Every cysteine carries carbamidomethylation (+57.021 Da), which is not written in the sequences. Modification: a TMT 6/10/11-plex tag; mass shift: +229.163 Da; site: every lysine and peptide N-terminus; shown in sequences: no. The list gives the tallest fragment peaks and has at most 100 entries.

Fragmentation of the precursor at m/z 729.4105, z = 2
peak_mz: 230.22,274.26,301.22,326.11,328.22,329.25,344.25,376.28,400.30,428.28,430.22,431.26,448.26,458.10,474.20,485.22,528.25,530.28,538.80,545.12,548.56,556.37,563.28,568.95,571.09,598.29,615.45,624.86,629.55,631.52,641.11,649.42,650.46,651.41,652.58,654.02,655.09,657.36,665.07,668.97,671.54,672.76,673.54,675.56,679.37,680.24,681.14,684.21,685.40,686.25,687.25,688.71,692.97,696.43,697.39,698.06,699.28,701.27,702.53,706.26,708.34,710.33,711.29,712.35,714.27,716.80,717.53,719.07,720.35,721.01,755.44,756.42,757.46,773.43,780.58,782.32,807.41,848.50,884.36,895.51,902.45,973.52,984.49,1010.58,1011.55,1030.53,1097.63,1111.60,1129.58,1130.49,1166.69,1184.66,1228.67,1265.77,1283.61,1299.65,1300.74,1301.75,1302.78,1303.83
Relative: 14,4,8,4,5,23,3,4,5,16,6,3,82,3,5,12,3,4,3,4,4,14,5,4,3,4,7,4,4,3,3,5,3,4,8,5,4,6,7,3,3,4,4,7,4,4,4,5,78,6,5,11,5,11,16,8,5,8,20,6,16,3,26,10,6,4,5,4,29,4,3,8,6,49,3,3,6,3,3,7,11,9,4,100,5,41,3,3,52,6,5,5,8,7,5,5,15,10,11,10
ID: VVGAEPLDSSVR (0.99)
Mods: only the fixed ones | Backbone bonds with an ion: 10 of 11 | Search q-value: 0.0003 | Taxon: Rattus norvegicus | Peptide ends: one end was not made by the enzyme | Order taken from the database: P6-L7
Annotated peaks: 274.26 is y2, 301.22 is a1, 329.25 is b1, 344.25 is y3-17, 400.30 is a2, 428.28 is b2, 430.22 is y4-18, 448.26 is y4, 485.22 is b3, 556.37 is b4, 563.28 is y5, 657.36 is a5, 685.40 is b5, 686.25 is b5 isotope, 720.35 is p-18^2, 755.44 is y7-18, 756.42 is y7-17, 773.43 is y7, 884.36 is y8-18, 895.51 is b7, 902.45 is y8, 973.52 is y9, 1010.58 is b8, 1011.55 is b8 isotope, 1030.53 is y10, 1097.63 is b9, 1111.60 is y11-18, 1129.58 is y11, 1130.49 is y11 isotope, 1166.69 is b10-18, 1184.66 is b10, 1265.77 is b11-18, 1283.61 is b11

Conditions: Biological source: Rattus norvegicus. Sample details: strain: Han Wistar (RjHan:WI); time: 12 weeks on diet; diet: CDAA and CSAA animals mixed in one TMT plex. Proteins were subjected to digestion with trypsin. The measurements used Orbitrap Fusion Lumos as the mass spectrometer and CID for fragmentation. Fragment tolerance: 0.5 m/z.